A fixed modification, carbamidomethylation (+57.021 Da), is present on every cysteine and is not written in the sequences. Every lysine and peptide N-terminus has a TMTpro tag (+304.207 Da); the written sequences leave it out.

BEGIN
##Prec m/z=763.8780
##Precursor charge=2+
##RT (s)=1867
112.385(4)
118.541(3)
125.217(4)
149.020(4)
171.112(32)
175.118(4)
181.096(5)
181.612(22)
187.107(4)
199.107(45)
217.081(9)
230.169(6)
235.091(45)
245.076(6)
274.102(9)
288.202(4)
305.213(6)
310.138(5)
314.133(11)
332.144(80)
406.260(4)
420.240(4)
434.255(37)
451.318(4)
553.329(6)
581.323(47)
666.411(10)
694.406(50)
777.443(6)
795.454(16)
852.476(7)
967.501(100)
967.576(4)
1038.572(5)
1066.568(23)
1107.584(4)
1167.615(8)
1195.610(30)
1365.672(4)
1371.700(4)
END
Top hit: EFITGDVEPTD (prob. 0.99)
Chemical formula: C61[13C]7H104N12[15N]2O25; Calculated monoisotopic mass: 1525.7473 Da; Error: -3.8 ppm; Backbone bonds with an ion: 9 of 10; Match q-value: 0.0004; Organism: Homo sapiens; Measured neutral mass: 1525.741 Da; Cleavage: one end was not made by the enzyme; Residues whose order the peaks leave open: T10-D11
Peak identities: 171.11 -> int. PT-CO; 181.10 -> int. PT-H2O; 199.11 -> int. PT; 217.08 -> y2-H2O; 235.09 -> y2; 274.10 -> int. TGD; 305.21 -> tag ion; 314.13 -> y3-H2O; 332.14 -> y3; 406.26 -> a1; 434.26 -> b1; 553.33 -> a2; 581.32 -> b2; 666.41 -> a3; 694.41 -> b3; 777.44 -> b4-H2O; 795.45 -> b4; 852.48 -> b5; 967.50 -> b6; 1038.57 -> a7; 1066.57 -> b7; 1167.62 -> a8; 1195.61 -> b8

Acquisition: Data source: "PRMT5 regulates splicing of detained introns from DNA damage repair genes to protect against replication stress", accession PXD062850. Derived from Homo sapiens. Urea lysis, reduction and alkylation, chloroform-methanol precipitation, LysC/trypsin digestion, TMT labelling, basic pH reversed-phase fractionation (96 concatenated to 24, 12 analysed), LC-MS/MS on Orbitrap Eclipse. Conditions of this sample: material: Merkel cell carcinoma cells. Proteolytic enzyme: trypsin. Mass spectrometer Orbitrap Eclipse, fragmentation HCD.